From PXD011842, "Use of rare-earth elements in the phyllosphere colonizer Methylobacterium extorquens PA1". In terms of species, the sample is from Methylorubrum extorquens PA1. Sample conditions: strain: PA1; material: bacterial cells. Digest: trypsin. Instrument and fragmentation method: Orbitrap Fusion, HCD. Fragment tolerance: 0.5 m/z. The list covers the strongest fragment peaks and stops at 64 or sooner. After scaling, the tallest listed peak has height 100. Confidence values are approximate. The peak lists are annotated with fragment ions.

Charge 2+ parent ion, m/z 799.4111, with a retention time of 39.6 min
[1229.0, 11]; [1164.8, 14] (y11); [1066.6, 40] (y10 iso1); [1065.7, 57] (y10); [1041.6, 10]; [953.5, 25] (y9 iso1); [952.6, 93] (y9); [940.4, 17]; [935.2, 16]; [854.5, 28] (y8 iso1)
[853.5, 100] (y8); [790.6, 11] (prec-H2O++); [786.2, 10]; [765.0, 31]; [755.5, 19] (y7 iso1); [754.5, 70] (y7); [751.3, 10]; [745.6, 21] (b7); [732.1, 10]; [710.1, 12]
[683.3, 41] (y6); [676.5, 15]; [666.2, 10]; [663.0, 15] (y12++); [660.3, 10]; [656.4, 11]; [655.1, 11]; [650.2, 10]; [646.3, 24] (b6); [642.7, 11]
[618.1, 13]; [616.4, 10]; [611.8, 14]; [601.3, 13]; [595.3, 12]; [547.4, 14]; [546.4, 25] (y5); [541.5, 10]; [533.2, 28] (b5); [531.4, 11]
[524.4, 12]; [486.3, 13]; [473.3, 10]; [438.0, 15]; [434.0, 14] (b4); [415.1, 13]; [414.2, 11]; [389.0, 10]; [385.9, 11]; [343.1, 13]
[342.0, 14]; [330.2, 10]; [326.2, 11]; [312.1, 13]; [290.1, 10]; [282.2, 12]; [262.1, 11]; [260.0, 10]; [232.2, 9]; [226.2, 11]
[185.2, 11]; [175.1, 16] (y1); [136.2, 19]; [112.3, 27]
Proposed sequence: SGEC(+57.02)VLVVAHGNSLR [99%]
Mods: carbamidomethylation on C4
Mass error: +2.1 ppm
Share of listed intensity explained: 53%
Protein: 2,3-bisphosphoglycerate-dependent phosphoglycerate mutase (gpmA, A0AAX3WIH6)
Location: 152-166
Precursor neutral mass: 1596.808 Da
Residues whose order the peaks leave open: S1-E3, G11-L14